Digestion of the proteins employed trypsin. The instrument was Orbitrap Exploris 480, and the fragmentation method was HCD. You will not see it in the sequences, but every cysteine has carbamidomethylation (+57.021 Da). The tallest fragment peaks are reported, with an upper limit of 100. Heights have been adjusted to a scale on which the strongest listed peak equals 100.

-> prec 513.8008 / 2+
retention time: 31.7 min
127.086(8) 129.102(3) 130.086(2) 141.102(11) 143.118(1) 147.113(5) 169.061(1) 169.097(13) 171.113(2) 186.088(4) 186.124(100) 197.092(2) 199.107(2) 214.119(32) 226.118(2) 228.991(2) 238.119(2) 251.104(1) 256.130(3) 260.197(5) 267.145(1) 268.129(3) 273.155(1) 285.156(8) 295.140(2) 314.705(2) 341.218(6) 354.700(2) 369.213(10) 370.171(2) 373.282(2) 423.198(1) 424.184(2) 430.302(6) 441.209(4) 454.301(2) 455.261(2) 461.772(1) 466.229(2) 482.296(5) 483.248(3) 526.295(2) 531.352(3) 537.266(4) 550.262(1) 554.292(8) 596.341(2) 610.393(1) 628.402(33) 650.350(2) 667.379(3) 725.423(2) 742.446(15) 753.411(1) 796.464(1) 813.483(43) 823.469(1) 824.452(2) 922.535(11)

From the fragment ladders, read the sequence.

Neutral precursor mass: 1025.587 Da, from m/z 513.8008 at charge 2+.

y series, reading in from the C-terminus, initial value water plus a proton (19.018):
y1 147.113: +128.095 = K
y2 260.197: +113.084 = L/I
y3 373.282: +113.085 = L/I
y4 430.302: +57.020 = G
y5 531.352: +101.050 = T
y6 628.402: +97.050 = P
y7 742.446: +114.044 = N
y8 813.483: +71.037 = A
Difference between MH+ and the last y ion: 213.11 = possibly G + R, or N + V

Reading the b ions from the N-terminus, with a proton (1.007) as the start:
b2 214.119: +213.112 = possibly G + R, or N + V
b3 285.156: +71.037 = A

Combined: [gap 213.112]ANPTGLLK. These steps give only the mass of each gap. Mass does not tell L from I, so L stands for either.

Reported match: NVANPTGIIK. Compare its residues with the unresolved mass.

Gap 213.112 -> NV (213.111)
Peptide mass: 1025.587 Da (calculated).

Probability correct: 0.99
Peak identities: y1-H2O 129.102; y1-NH3 130.086; internal VA-CO 143.118; y1 147.113; internal VA 171.113; internal AN 186.088; a2 186.124; b2-NH3 197.092; internal PT 199.107; b2 214.119; internal PTG-H2O 238.119; internal PTG 256.130; y2 260.197; b3-H2O 267.145; b3-NH3 268.129; b3 285.156; y6++ 314.705; internal PTGI 369.213; internal NPTG 370.171; y3 373.282; y4 430.302; internal PTGII 482.296; y5 531.352; y6-H2O 610.393; y6 628.402; y7-NH3 725.423; y7 742.446; y8-NH3 796.464; y8 813.483